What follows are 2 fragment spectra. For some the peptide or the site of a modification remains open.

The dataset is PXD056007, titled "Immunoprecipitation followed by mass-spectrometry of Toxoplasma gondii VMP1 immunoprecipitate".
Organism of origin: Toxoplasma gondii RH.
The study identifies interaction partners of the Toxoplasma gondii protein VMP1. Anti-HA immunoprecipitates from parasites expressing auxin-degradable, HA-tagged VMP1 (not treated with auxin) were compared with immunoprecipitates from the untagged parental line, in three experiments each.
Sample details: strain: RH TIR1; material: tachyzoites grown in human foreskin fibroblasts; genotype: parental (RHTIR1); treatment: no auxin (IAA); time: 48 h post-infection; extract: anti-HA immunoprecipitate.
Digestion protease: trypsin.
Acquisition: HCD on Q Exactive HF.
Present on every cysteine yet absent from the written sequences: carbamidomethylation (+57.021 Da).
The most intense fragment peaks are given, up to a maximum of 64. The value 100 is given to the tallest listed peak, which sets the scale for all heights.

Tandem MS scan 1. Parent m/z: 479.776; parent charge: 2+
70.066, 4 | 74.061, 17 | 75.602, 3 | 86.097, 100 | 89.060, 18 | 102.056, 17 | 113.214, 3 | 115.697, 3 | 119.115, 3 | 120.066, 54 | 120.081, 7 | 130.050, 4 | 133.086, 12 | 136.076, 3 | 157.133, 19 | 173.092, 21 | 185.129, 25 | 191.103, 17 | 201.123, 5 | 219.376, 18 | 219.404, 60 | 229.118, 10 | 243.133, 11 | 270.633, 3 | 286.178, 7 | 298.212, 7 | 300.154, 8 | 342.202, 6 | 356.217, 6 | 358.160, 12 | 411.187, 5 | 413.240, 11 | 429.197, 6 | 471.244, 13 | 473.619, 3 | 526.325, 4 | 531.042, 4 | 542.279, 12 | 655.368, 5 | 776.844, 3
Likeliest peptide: LALDLEIAT - low; alternatively LALDIEIAT - low
Leucine and isoleucine cannot be told apart here.
Neutral mass: 957.537 Da
Explained peaks for the first candidate: 120.066 -> y1, 191.103 -> y2, 185.129 -> b2, 298.212 -> b3, 413.240 -> b4, 526.325 -> b5, 655.368 -> b6, 102.056 -> y1-18, 173.092 -> y2-18, 286.178 -> y3-18, 157.133 -> a2, 201.123 -> internal LD-28, 229.118 -> internal LD, 243.133 -> internal LE, 300.154 -> internal ALD, 342.202 -> internal LDL, 356.217 -> internal LEI, 358.160 -> internal DLE, 471.244 -> internal LDLE, 74.061 -> immonium T, 86.097 -> immonium L/I

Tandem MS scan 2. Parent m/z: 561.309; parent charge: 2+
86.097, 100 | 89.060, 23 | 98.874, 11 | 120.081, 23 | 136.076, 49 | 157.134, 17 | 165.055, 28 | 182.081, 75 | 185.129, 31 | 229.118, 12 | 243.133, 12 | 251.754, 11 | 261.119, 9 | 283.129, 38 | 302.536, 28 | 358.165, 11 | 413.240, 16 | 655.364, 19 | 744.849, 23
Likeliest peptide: LALDLEIATY - low; alternatively LALDIEIATY - low
Leucine and isoleucine cannot be told apart here.
Neutral mass: 1120.603 Da
Explained peaks for the first candidate: 182.081 -> y1, 283.129 -> y2, 185.129 -> b2, 413.240 -> b4, 655.364 -> b6, 157.134 -> a2, 229.118 -> internal LD, 243.133 -> internal LE, 86.097 -> immonium L/I, 136.076 -> immonium Y